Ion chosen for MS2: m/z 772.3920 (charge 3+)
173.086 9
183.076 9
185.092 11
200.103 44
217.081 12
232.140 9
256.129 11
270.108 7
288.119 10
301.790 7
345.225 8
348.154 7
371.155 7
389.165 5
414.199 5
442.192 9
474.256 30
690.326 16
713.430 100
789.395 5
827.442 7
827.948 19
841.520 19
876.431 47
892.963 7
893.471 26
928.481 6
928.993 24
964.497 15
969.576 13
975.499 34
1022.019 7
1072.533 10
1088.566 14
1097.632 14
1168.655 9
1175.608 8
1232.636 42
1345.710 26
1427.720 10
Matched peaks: {"232.140": "y2 +GR", "345.225": "y3 +I", "713.430": "y7", "841.520": "y8 +K", "969.576": "y9 +Q", "1097.632": "y10 +Q", "1168.655": "y11 +A", "827.442": "y15++", "892.963": "y16++ +M", "928.481": "y17++ +A", "389.165": "b4", "256.129": "b3-H2O", "371.155": "b4-H2O", "442.192": "b5-H2O", "270.108": "TDA-H2O internal", "288.119": "TDA internal"}
Assignment: ATTDAAMNLEEAQQKPTGIIGR, good
Monoisotopic mass: 2314.1587 Da
Precursor error: -2.0 ppm
Backbone bonds with an ion: 11 of 21
Protein match: Pal1 cell morphology protein (SMACR_01364, A0A8S8ZXC7)
Residues: 459-480
Measured neutral mass: 2314.154 Da
Stretches of unproven order: A1-D4, N8-E11, P16-I19, G21-R22
Probably mixed in: AQIGSLVSVSEPETK/2 at m/z 772.91, with b2 200.103, y4 474.256, y6 690.326, y7 789.395, y8 876.431, y11 1175.608, y12 1232.636, y13 1345.710

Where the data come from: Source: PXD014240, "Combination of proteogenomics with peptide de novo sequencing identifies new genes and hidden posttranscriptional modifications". The origin of the sample is Sordaria macrospora. Sample conditions: strain: R19027 (wild type); genotype: wild type; genome: PRJNA391581; material: mycelium; time: 7 days; medium: BMM liquid medium; method: trypsin digestion, pH 8. Enzyme used for proteolysis: trypsin.